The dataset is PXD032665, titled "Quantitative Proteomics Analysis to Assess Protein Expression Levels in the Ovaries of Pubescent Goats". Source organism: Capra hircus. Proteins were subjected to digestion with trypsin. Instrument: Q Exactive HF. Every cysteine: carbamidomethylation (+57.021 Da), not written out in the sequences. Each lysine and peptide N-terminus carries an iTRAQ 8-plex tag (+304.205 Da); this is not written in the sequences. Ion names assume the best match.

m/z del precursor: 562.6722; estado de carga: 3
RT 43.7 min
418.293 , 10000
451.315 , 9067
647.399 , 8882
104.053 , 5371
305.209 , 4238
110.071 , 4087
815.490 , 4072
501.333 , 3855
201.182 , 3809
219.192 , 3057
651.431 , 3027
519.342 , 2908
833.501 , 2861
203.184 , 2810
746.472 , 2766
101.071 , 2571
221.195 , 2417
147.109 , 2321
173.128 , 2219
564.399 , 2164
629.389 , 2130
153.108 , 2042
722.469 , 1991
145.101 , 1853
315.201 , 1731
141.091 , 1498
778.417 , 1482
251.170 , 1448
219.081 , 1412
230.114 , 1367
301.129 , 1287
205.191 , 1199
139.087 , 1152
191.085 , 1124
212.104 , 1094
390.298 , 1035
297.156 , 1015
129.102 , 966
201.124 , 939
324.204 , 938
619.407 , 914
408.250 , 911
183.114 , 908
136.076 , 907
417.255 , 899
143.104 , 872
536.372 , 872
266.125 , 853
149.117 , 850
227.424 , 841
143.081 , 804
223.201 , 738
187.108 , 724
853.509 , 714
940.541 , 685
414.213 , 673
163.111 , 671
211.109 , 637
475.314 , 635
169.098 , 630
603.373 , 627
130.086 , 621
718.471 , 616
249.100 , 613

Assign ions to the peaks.
451.32 = y1 +K, 564.40 = y2 +L, 651.43 = y3 +S, 722.47 = y4 +A, 853.51 = y5 +M, 940.54 = y6 +S, 418.29 = b1 +I, 519.34 = b2 +T, 647.40 = b3 +Q, 746.47 = b4 +V, 833.50 = b5 +S, 501.33 = b2-H2O, 629.39 = b3-H2O, 815.49 = b5-H2O, 390.30 = a1, 619.41 = a3, 718.47 = a4, 169.10 = internal VS-H2O, 173.13 = internal SL-CO, 183.11 = internal SL-H2O, 187.11 = internal VS, 191.09 = internal SM-CO, 201.12 = internal SL, 212.10 = internal TQ-H2O, 219.08 = internal SM, 230.11 = internal TQ, 101.07 = Q immonium, 104.05 = M immonium, 305.21 = tag ion

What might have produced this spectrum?
#1 ITQVSMASLK: secure

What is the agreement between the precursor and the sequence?
With a calculated m/z of 562.6742, the error comes to -3.5 ppm.